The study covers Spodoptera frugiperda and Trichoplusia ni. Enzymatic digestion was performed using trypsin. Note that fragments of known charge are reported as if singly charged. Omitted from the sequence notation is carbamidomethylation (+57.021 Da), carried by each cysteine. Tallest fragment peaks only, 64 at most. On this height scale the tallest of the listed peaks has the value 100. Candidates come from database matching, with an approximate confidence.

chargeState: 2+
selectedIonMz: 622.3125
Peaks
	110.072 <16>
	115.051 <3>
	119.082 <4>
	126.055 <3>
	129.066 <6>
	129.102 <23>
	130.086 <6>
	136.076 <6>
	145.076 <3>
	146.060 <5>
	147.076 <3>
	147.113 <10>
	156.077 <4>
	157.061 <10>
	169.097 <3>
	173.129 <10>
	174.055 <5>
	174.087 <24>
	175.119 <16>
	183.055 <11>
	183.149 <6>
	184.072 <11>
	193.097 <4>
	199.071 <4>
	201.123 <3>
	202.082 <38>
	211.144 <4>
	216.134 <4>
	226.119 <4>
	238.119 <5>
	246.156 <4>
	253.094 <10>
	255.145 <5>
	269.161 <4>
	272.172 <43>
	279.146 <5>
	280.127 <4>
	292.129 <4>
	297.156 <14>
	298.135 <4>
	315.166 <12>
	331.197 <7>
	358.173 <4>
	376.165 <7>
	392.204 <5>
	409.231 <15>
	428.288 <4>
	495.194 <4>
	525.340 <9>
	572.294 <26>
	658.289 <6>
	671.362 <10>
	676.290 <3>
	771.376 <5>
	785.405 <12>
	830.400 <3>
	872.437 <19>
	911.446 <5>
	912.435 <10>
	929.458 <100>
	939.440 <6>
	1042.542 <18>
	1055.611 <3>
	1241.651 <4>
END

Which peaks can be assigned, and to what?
{"y1 +R": 175.119, "y2 +P": 272.172, "y3 +H": 409.231, "y4 +Y": 572.294, "y5 +V": 671.362, "y6 +N": 785.405, "y7 +S": 872.437, "y8 +G": 929.458, "y9 +I": 1042.542, "b2 +NS": 202.082, "b3 +I": 315.166, "y2-NH3": 255.145, "y3-NH3": 392.204, "y8-H2O": 911.446, "y8-NH3": 912.435, "b2-H2O": 184.072, "b3-H2O": 297.156, "a2": 174.087, "internal-SI-CO": 173.129, "internal-SI": 201.123, "internal-GSNV": 358.173, "H immonium": 110.072, "Y immonium": 136.076}

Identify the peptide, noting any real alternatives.
NSIGSNVYHPR (99%)

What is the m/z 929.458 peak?
Peak m/z 929.458 -> y8: the last 8 residues (GSNVYHPR), charge 1+.

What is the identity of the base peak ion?
The peak at m/z 929.458 is y8: the last 8 residues (GSNVYHPR), charge 1+.

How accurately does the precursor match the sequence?
m/z calculated: 622.3125. Resulting error: -0.1 ppm.

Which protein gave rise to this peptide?
Endoribonuclease rege-1 isoform X1 (LOC118279225, A0A9R0DI41, Spodoptera frugiperda), residues 340 to 350; the same sequence is also encoded elsewhere (other genes: 1).